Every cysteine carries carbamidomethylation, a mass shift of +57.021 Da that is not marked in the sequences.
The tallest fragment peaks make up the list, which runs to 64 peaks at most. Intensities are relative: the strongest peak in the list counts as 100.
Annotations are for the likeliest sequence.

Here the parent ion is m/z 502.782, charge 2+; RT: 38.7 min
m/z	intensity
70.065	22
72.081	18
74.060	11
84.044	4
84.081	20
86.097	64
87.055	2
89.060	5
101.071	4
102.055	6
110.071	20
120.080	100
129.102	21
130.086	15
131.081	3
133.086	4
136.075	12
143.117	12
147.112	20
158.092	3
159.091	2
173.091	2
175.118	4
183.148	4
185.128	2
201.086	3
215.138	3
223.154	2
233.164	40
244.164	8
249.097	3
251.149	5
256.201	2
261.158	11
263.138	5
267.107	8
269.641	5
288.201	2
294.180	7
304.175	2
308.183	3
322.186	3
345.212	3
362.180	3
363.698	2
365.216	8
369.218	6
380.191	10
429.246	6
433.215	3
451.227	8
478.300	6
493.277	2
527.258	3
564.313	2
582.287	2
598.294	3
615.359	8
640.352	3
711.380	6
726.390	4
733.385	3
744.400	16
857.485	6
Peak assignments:
147.112  y1+
294.180  y2+
365.216  y3+
478.300  y4+
615.359  y5+
308.183  y5++
744.400  y6+
857.485  y7+
429.246  y7++
261.158  b2+
527.258  b4+
711.380  b6+
129.102  y1-H2O+
130.086  y1-NH3+
726.390  y6-H2O+
363.698  y6-H2O++
233.164  a2+
185.128  LA internal
223.154  HL-CO internal
249.097  EH-H2O internal
251.149  HL internal
267.107  EH internal
322.186  HLA internal
362.180  LEH-H2O internal
380.191  LEH internal
451.227  EHLA internal
493.277  LEHL internal
84.044  Imm-E-H2O
84.081  Imm-K-NH3
86.097  Imm-L/I
102.055  Imm-E
110.071  Imm-H
120.080  Imm-F
Ranked matches:
  FLEHLAFK (0.99)
Modified residues: none; Formula: C50H73N11O11; Monoisotopic mass: 1003.5491 Da; Matched intensity: 73%; Precursor neutral mass: 1003.549 Da; Termini: one end was not made by the enzyme; Order not shown by the fragments: none

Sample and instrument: Peptides were generated by digestion with trypsin. Frag. method: HCD.